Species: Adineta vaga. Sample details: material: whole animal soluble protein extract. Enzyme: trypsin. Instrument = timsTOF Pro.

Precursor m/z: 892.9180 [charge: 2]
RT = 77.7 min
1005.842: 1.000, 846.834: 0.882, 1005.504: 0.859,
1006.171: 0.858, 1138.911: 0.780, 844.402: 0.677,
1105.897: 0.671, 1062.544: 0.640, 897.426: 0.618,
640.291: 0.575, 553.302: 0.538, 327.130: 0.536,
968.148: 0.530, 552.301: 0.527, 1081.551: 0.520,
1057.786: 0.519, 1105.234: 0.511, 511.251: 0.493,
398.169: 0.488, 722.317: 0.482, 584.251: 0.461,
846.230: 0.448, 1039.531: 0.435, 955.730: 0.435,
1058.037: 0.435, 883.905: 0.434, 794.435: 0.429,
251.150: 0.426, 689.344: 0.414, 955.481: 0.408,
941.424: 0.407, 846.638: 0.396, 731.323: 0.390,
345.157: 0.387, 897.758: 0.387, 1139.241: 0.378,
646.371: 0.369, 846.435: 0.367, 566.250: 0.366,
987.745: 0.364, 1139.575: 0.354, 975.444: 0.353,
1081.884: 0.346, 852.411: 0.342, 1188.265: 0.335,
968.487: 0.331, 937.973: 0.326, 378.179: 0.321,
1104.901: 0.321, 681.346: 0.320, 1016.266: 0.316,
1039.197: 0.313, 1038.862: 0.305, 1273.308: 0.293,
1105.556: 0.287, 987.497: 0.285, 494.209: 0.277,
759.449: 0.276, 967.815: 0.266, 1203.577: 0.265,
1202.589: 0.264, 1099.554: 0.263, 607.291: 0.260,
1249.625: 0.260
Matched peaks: 251.150 is b_2 | 552.301 is y_4 | 584.251 is b_5 | 681.346 is y_5 | 731.323 is b_6 | 844.402 is b_7 | 883.905 is parent-H2O++ | 941.424 is y_7 | 975.444 is b_8
Possible peptides:
1. HLDSMFIMEEYLEK	0.99
Precursor error: +3.0 ppm | Matched intensity: 14% | Bond coverage: 7 of 13 | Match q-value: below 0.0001 | Order taken from the database: H1-L2, D3-M5, Y11-K14
Another precursor seems to contribute: FSQMLDPIYNELADK (2+), giving 494.209 is b_4 | 607.291 is b_5 | 689.344 is y_6 | 722.317 is b_6 | 852.411 is y_7 | 1062.544 is y_9